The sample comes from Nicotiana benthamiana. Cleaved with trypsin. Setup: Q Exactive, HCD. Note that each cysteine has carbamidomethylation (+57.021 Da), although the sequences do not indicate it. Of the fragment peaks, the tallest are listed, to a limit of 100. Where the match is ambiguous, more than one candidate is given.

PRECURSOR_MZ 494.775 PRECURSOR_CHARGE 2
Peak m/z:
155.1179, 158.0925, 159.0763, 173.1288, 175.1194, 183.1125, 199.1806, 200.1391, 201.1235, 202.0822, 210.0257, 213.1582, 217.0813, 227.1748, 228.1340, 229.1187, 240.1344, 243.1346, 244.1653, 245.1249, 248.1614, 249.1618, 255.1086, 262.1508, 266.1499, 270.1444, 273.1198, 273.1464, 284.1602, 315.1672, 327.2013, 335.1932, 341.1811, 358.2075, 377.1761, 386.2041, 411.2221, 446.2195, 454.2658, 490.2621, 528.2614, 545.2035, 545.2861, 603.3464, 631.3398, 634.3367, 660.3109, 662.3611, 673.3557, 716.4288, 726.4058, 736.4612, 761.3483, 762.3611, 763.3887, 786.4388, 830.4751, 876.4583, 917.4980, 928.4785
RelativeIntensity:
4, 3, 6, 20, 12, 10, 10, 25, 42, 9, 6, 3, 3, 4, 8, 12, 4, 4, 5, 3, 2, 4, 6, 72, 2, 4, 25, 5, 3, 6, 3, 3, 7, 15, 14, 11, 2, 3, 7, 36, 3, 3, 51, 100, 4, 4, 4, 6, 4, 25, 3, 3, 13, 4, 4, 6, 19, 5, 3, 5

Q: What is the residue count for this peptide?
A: The peptide has 9 residues.

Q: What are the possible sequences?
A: ASNILLDSR
Match confidence: secure, 99%
Could also be: none close

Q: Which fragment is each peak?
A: 175.12 (y1) | 262.15 (y2) | 377.18 (y3) | 490.26 (y4) | 603.35 (y5) | 716.43 (y6) | 830.48 (y7) | 917.50 (y8) | 159.08 (b2) | 273.12 (b3) | 386.20 (b4) | 158.09 (y1-NH3) | 255.11 (b3-H2O) | 245.12 (a3) | 358.21 (a4) | 199.18 (int(IL-CO)) | 200.14 (int(NI-CO)) | 201.12 (int(LD-CO)) | 202.08 (int(SN)) | 227.17 (int(IL)) | 228.13 (int(NI)) | 229.12 (int(LD)) | 315.17 (int(SNI))